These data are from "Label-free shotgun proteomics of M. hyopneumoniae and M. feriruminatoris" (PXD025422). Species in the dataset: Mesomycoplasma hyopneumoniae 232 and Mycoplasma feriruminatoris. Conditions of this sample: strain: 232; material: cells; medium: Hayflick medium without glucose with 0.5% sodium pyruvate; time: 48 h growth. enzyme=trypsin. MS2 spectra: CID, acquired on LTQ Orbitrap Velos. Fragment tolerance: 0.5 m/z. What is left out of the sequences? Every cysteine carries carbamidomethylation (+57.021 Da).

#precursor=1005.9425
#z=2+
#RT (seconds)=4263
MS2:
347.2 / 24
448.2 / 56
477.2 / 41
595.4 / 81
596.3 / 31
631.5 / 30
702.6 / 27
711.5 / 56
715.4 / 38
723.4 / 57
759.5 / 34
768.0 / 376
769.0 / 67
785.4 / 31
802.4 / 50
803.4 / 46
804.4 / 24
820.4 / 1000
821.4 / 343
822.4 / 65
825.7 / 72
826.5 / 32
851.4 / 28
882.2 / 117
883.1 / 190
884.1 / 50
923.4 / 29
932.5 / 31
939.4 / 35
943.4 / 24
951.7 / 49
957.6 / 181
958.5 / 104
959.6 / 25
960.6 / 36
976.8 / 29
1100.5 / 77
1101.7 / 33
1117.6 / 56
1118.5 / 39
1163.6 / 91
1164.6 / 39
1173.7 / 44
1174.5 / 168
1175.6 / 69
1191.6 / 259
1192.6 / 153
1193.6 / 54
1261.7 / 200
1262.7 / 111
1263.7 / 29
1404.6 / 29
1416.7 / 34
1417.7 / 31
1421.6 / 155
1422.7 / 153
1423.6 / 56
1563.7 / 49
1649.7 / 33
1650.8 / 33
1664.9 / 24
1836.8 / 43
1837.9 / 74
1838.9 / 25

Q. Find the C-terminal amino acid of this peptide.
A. Arginine, written R.

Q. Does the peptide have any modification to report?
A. The answer is no.

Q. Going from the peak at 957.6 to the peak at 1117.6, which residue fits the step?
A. Peak-to-peak difference 160.0; matches cysteine (C) with carbamidomethylation, residue mass 160.0.

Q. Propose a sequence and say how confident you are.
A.
#1 FTIDICSGCHPQFTGDR (very high, 99%)

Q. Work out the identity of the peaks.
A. {"347.2": "y3", "448.2": "y4", "477.2": "b4", "595.4": "y5", "596.3": "y5 M+1", "631.5": "y11²⁺", "711.5": "y12²⁺", "723.4": "y6", "768.0": "y13²⁺", "802.4": "y7-H2O", "820.4": "y7", "821.4": "y7 M+1", "825.7": "y14²⁺", "882.2": "y15²⁺", "932.5": "y16²⁺", "939.4": "y8-H2O", "957.6": "y8", "958.5": "y8 M+1", "1100.5": "y9-NH3", "1101.7": "y9-NH3 M+1", "1117.6": "y9", "1118.5": "y9 M+1", "1163.6": "a10", "1173.7": "b10-H2O", "1174.5": "y10", "1175.6": "y10 M+1", "1191.6": "b10", "1192.6": "b10 M+1", "1261.7": "y11", "1262.7": "y11 M+1", "1404.6": "y12-NH3", "1416.7": "b12", "1417.7": "b12 M+1", "1421.6": "y12", "1422.7": "y12 M+1", "1563.7": "b13", "1649.7": "y14", "1650.8": "y14 M+1", "1664.9": "b14", "1836.8": "b16"}

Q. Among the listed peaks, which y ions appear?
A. y3, y4, y5, y6, y7, y8, y9, y10, y11, y12, y13, y14, y15 and y16.

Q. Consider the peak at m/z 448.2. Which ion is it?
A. m/z 448.2 corresponds to y4, i.e. the last 4 residues (TGDR), charge 1+.

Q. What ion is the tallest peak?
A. m/z 820.4 = y7; the last 7 residues (PQFTGDR), charge 1+.